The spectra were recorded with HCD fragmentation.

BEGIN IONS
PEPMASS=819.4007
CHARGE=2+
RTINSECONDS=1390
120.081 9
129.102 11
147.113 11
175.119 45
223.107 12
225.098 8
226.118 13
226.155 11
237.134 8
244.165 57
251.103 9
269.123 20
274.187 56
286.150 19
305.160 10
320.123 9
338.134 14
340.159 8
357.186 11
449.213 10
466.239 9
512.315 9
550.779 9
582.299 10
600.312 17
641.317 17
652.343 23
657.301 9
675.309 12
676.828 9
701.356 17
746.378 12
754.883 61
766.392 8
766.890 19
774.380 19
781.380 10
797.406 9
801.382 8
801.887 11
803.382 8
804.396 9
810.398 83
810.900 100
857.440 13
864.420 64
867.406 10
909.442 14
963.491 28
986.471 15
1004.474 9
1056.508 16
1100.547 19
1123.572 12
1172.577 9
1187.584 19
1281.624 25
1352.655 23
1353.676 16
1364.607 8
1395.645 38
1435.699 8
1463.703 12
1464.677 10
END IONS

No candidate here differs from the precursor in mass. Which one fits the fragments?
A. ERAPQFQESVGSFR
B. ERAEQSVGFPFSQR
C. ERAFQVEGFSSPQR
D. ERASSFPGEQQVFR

A - ERAPQFQESVGSFR. Ion matches (b and y): 18 for A, 10 for B, 9 for C and 9 for D.

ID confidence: fairly confident, 90%
Labelled peaks: 120.081 immonium F; 175.119 y1; 226.118 int. PQ; 269.123 b2-NH3; 286.150 b2; 305.160 y2-NH3; 340.159 b3-NH3; 357.186 b3; 449.213 y4-NH3; 466.239 y4; 582.299 b5; 641.317 y11++; 652.343 y6; 676.828 y12++; 746.378 y13-NH3++; 754.883 y13++; 781.380 y7; 810.398 parent-H2O++; 810.900 parent-NH3++; 857.440 b7; 909.442 y8; 986.471 b8; 1056.508 y9; 1172.577 b10; 1281.624 y11; 1352.655 y12; 1435.699 a13; 1463.703 b13